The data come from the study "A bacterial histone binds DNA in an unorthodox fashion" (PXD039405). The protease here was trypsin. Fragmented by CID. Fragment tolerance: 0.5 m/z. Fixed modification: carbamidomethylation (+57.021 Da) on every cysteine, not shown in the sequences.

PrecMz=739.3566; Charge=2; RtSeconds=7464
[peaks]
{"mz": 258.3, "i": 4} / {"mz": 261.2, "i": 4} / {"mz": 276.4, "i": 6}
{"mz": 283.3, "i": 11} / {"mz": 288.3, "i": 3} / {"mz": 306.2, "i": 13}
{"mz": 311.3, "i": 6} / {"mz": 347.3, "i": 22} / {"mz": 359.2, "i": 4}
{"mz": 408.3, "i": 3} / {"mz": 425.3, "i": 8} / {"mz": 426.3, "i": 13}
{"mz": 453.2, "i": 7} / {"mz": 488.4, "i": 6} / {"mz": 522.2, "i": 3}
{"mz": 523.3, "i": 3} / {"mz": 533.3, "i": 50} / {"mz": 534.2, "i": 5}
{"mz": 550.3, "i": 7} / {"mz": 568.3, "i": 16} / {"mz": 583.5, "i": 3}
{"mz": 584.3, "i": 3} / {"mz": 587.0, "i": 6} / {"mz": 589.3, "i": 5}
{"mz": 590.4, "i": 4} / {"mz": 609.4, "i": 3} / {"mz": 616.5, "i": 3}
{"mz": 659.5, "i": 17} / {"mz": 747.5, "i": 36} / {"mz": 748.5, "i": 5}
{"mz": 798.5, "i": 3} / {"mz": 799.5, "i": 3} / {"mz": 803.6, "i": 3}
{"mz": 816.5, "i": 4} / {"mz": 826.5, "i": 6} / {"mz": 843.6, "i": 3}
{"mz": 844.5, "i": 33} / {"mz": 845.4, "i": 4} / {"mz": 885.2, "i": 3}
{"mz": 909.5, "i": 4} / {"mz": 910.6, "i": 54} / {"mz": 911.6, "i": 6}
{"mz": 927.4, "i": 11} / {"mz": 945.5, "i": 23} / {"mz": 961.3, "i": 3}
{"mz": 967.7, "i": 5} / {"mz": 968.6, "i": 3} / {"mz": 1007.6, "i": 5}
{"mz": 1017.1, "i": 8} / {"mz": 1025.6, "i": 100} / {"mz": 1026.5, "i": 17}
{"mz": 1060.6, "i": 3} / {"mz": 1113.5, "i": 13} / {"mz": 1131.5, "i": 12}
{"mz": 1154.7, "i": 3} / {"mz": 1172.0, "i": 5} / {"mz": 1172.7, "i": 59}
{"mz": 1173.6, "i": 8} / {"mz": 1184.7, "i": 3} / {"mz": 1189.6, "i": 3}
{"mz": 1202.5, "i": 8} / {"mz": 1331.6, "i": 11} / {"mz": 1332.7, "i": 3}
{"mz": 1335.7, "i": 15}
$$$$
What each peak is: 276.4 [y2] | 347.3 [y3] | 533.3 [y4] | 747.5 [y6] | 910.6 [y7] | 1025.6 [y8] | 1172.7 [y9] | 587.0 [y9++] | 1335.7 [y10] | 306.2 [b3] | 453.2 [b4] | 568.3 [b5] | 844.5 [b7] | 945.5 [b8] | 1131.5 [b9] | 1202.5 [b10] | 1331.6 [b11] | 616.5 [y5-H2O] | 1007.6 [y8-H2O] | 1154.7 [y9-H2O] | 659.5 [y10-H2O++] | 288.3 [b3-H2O] | 550.3 [b5-H2O] | 826.5 [b7-H2O] | 927.4 [b8-H2O] | 1113.5 [b9-H2O] | 1184.7 [b10-H2O] | 425.3 [a4] | 816.5 [a7] | 534.2 [y4 M+1] | 748.5 [y6 M+1] | 845.4 [b7 M+1] | 911.6 [y7 M+1] | 1026.5 [y8 M+1] | 1173.6 [y9 M+1] | 1332.7 [b11 M+1]
Peptide: AAYFDYLTWAEK - 0.99
Elemental formula: C72H96N14O20 | Calculated monoisotopic mass: 1476.6925 Da | Precursor mass error: +4.1 ppm | Backbone bonds with an ion: 10 of 11 | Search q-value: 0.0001 | Protein: Methyltransferase (B9G79_16465, A0A1Z3NC64) | Taxon: Bdellovibrio bacteriovorus | Observed mass: 1476.699 Da